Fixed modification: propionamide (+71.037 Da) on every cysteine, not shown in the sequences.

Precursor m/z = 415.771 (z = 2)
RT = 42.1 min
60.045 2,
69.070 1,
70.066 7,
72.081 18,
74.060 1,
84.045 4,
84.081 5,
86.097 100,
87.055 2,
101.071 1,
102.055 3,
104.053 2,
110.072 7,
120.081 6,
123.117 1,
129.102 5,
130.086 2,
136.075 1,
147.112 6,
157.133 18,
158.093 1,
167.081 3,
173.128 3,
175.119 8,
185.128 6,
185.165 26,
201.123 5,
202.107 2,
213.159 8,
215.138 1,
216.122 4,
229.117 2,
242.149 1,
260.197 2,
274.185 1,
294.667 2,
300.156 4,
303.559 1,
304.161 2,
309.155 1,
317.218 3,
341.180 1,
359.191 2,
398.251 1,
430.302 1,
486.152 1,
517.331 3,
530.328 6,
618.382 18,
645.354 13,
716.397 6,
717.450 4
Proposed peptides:
1. IVTSLGLK - 99%
Modifications: none | Molecular formula: C38H71N9O11 | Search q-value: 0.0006 | Species: Bos taurus | Precursor neutral mass: 829.527 Da | Residues whose order the peaks leave open: none
Marked peaks:
86.097 Imm-L/I
185.165 a2
618.382 y6
72.081 Imm-V
213.159 b2
147.112 y1
84.081 Imm-K-NH3
129.102 y1-H2O
201.123 int VT
717.450 y7
317.218 y3
517.331 y5
173.128 int VT-CO
359.191 int TSLG
130.086 y1-NH3
260.197 y2
60.045 Imm-S
430.302 y4
74.060 Imm-T

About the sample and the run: The sample was prepared from Bos taurus. The sample: strain: German Holstein; material: kidney cortex and medulla; medium: total mixed ration, 15% crude protein. Digestion: trypsin. Acquisition instrument: Q Exactive HF.